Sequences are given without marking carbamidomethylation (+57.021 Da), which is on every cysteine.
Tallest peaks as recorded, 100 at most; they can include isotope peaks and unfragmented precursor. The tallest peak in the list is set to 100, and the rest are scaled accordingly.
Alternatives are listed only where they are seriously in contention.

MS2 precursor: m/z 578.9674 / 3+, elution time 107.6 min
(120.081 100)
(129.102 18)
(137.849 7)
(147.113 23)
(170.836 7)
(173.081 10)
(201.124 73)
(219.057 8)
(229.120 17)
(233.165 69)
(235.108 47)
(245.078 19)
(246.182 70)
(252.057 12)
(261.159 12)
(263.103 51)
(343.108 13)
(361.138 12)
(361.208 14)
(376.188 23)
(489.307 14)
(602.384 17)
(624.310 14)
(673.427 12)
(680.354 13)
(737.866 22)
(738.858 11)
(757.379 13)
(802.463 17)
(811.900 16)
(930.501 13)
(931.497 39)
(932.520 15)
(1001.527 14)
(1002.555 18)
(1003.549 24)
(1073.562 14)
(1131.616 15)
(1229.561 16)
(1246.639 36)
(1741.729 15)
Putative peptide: IFDIDEAEEAIKDVK (confidence 99%)
Elemental formula: C77H123N17O28
Calculated monoisotopic mass: 1733.8723 Da
Explained intensity: 75%
Bond coverage: 12 of 14
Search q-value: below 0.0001
Source protein: Eukaryotic translation initiation factor 2 subunit 2 (Eif2s2, Q99L45)
Position in protein: 88-102
Measured neutral mass: 1733.880 Da
Order not fixed by the main ion series: I1-F2, D5-E6
Labelled peaks: 120.081 (F immonium); 129.102 (y1-H2O); 147.113 (y1); 201.124 (int(DI-CO)); 229.120 (int(DI)); 233.165 (a2); 235.108 (int(FD-CO)); 245.078 (int(DE)); 246.182 (y2); 261.159 (b2); 263.103 (int(FD)); 361.208 (y3); 376.188 (b3); 489.307 (y4); 602.384 (y5); 673.427 (y6); 680.354 (y12 2+); 737.866 (y13 2+); 802.463 (y7); 931.497 (y8); 1002.555 (y9); 1246.639 (y11)

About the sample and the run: The sample was prepared from Mus musculus. Conditions of this sample: strain: F9; tumor type: teratocarcinoma; extract: membrane-enriched fraction. The digest was prepared with trypsin. Instrument and fragmentation method: Q Exactive, HCD.